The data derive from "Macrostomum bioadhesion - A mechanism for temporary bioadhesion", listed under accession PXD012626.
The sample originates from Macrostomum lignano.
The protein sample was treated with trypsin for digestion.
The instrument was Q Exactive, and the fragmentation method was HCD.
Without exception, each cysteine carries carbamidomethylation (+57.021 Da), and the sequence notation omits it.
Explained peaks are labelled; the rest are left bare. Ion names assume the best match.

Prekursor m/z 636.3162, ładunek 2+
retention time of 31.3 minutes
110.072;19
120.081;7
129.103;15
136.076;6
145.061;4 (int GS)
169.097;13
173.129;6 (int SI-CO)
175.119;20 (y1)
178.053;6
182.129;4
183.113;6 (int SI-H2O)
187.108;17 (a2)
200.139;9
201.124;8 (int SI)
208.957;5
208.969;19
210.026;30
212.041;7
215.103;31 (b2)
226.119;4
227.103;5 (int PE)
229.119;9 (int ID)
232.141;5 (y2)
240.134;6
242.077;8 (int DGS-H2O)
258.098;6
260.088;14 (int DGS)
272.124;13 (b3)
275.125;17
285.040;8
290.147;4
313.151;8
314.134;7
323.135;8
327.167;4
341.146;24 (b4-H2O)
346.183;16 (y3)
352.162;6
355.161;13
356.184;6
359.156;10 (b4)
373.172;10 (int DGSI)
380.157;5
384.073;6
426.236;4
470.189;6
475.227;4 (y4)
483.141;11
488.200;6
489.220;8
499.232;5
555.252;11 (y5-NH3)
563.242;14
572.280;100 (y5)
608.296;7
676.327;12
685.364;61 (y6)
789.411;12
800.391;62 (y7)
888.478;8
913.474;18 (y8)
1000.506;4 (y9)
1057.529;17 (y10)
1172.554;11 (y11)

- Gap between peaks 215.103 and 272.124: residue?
  Spacing 57.021 -> glycine (G), residue mass 57.021.

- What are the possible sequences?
  #1 VDGSIDLPENGR 99%

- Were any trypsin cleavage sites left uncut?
  None present.

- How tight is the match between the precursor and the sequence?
  Calculated m/z 636.3149 implies an error of +2.0 ppm.

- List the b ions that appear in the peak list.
  b2, b3 and b4.